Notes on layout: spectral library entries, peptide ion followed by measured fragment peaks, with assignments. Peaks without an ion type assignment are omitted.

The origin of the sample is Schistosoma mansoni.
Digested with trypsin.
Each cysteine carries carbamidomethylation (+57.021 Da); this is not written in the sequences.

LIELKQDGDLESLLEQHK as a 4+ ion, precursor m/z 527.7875
147.113 11 y1
173.056 3 internal DG
173.129 15 internal SL-CO
183.113 3 internal SL-H2O
199.071 3 internal ES-H2O
199.180 100 a2
201.124 8 internal SL
215.139 25 internal IE-CO
217.083 2 internal ES
225.123 2 internal IE-H2O
227.175 17 b2
242.186 3 internal LK
243.134 24 internal IE
266.125 4 internal QH
266.162 14 y2-H2O
284.172 29 y2
286.140 2 internal GDL
288.083 5 internal DGD
356.218 4 b3
377.156 3 internal EQH-H2O
394.220 12 y3-H2O
395.169 6 internal EQH
395.204 11 y3-NH3
412.231 7 y3
416.143 3 internal QDGD
443.249 2 internal LESL
499.288 3 internal ELKQ
508.253 6 internal LEQH
523.263 14 y4-H2O
541.272 38 y4
636.348 7 y5-H2O
654.357 80 y5
767.441 23 y6
854.473 68 y7
965.506 4 y8-H2O
983.513 18 y8
1012.529 6 b9
Estimated probability: 99%

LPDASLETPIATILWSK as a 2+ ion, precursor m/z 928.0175
129.101 8 y1-H2O
130.086 5 y1-NH3
147.113 12 y1
159.092 19 Imm-W
183.149 14 a2
185.092 3 internal PD-CO
197.129 3 internal TI-H2O
201.124 3 internal SL
211.144 10 b2
213.087 35 internal PD
215.139 3 internal TI
234.145 26 y2
243.134 7 internal LE
274.119 3 internal WS
282.182 5 internal PIA
284.124 42 internal PDA
326.171 34 b3
344.182 4 internal LET
369.214 11 a4
371.155 19 internal PDAS
383.229 9 internal TPIA
397.210 14 b4
420.224 32 y3
456.246 17 a5
466.230 21 b5-H2O
484.240 23 b5
496.314 5 internal PIATI
533.308 29 y4
609.399 13 internal PIATIL
613.284 15 internal PDASLE
646.396 14 y5
726.366 7 b7
747.440 12 y6
809.411 4 b8-H2O
818.478 16 y7
827.418 15 b8
1028.615 100 y9
1129.665 59 y10
1191.622 23 b12-H2O
1258.707 47 y11
1304.709 7 b13-H2O
1371.789 9 y12
1458.813 21 y13
1529.859 8 y14
1644.882 13 y15
Estimated probability: 99%

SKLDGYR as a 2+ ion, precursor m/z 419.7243
60.045 5 a1
84.081 30 Imm-K-NH3
86.097 13 Imm-L/I
112.087 2 Imm-R-NH3
136.076 5 Imm-Y
158.093 4 y1-NH3
175.119 14 y1
198.124 3 b2-H2O
199.108 3 b2-NH3
216.134 22 b2
311.208 7 b3-H2O
329.218 8 b3
376.208 3 y6²⁺
378.178 4 y3-NH3
395.203 75 y3
493.206 2 y4-NH3
510.230 51 y4
606.293 2 y5-NH3
623.315 100 y5
Estimated probability: 99%

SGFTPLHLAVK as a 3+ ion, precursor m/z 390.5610
84.081 28 Imm-K-NH3
86.097 54 Imm-L/I
110.072 33 Imm-H
117.066 28 a2
120.081 100 Imm-F
129.102 25 y1-H2O
130.086 19 y1-NH3
145.061 19 b2
147.113 22 y1
171.113 6 internal AV
177.102 24 internal GF-CO
183.149 18 internal PL-CO
185.129 2 internal LA
199.108 3 internal TP
205.097 13 internal GF
211.145 4 internal PL
221.128 21 internal FT-CO
223.155 5 internal LH-CO
228.171 1 y2-H2O
246.181 6 y2
249.124 5 internal FT
251.150 19 internal LH
306.144 2 internal GFT
317.219 9 y3
322.188 6 internal HLA
348.203 9 internal PLH
364.234 9 internal LHL
421.256 12 internal HLAV
430.303 15 y4
435.272 5 internal LHLA
449.249 1 internal TPLH
461.288 8 internal PLHL
532.325 22 internal PLHLA
567.361 40 y5
631.393 16 internal PLHLAV
680.445 22 y6
777.498 53 y7
878.545 5 y8
Estimated probability: 99%

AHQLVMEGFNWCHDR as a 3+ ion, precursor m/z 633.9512
159.091 38 Imm-W
175.119 96 y1
181.108 24 a2
209.103 100 b2
290.146 14 y2
337.161 57 b3
341.219 18 internal QLV
427.202 32 y3
450.246 32 b4
549.315 32 b5
587.235 68 y4
680.353 13 b6
773.311 42 y5
887.351 52 y6
1034.426 15 y7
1091.444 47 y8
1203.461 11 y9-NH3
1220.488 29 y9
1351.528 37 y10
Estimated probability: 99%